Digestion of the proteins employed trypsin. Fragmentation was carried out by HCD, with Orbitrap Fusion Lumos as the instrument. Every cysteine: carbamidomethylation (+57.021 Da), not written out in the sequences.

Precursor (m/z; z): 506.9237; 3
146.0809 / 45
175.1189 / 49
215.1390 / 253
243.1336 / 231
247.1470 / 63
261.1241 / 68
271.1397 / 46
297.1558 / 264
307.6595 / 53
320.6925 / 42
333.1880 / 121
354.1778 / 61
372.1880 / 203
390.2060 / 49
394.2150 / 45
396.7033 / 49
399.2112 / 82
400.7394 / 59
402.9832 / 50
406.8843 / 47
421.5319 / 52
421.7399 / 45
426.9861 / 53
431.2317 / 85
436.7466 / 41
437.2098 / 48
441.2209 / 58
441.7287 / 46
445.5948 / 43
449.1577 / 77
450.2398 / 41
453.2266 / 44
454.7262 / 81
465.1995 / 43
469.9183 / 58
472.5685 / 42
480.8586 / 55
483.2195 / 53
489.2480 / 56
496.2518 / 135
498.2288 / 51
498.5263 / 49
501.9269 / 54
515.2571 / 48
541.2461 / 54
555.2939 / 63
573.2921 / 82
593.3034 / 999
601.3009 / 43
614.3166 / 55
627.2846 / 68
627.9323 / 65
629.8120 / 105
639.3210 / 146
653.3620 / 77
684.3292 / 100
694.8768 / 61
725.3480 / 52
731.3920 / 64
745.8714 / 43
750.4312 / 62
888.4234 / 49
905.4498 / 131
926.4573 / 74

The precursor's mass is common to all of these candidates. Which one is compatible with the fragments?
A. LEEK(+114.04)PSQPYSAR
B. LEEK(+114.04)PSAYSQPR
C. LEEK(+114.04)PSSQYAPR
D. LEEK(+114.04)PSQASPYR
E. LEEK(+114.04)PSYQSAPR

It's A: LEEK(+114.04)PSQPYSAR. Compare the matched b and y ions: 11 for A, 6 for B, 6 for C, 9 for D and 6 for E.

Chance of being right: 99%
Explained peaks: y1 at 175.1189, a2 at 215.1390, b2 at 243.1336, internal PY at 261.1241, y5^2 at 297.1558, b4^2 at 307.6595, y3 at 333.1880, internal EK(+114.04)-H2O at 354.1778, internal EK(+114.04) at 372.1880, y8^2 at 453.2266, b7-H2O^2 at 454.7262, y4 at 496.2518, y5 at 593.3034, b4 at 614.3166, y10-H2O^2 at 629.8120, y8-NH3 at 888.4234, y8 at 905.4498, b7 at 926.4573